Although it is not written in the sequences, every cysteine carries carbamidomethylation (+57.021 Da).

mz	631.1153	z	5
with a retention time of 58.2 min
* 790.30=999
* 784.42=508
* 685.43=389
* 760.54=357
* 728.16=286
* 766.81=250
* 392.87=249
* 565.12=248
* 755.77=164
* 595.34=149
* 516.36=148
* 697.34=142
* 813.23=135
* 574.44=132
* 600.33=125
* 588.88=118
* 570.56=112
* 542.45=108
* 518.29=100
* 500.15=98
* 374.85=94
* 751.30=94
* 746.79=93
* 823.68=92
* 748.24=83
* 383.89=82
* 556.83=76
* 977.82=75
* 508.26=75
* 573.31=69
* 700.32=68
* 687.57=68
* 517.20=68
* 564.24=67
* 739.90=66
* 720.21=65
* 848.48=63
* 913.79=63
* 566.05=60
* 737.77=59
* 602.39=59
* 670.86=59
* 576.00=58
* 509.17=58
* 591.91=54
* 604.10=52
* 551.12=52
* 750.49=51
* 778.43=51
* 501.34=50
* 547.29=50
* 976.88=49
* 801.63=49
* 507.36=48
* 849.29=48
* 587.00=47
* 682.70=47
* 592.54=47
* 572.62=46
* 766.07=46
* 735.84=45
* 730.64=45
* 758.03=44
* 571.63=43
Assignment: DSSKPIEEKPMPDLGAEQKESAPSSTKPAP, 0.90
Mods: none
Formula: C134H219N35O50S
Explained intensity: 33%
Source protein: Probable dihydrolipoyllysine-residue succinyltransferase component of 2-oxoglutarate dehydrogenase complex, mitochondrial (kgd2, O94681)
Residues: 151-180
Organism: Schizosaccharomyces pombe
Observed mass: 3150.540 Da
Matched peaks: [(392.87, "y(8) 2+"), (542.45, "b(15) 3+"), (600.33, "y(6)"), (728.16, "b(13) 2+"), (784.42, "y(8)"), (790.30, "b(22) 3+"), (813.23, "b(15) 2+"), (848.48, "b(16) 2+")]

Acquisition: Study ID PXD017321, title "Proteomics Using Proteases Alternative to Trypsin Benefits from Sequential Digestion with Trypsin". Derived from Schizosaccharomyces pombe OY26. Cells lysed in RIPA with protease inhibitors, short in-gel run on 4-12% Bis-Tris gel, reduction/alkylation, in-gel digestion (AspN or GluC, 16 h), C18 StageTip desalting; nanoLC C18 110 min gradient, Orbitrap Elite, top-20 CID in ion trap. Proteolytic enzyme: Asp-N. Instrument used: LTQ Orbitrap Elite. Fragmentation used: CID. Fragment m/z values are accurate only to about 0.5.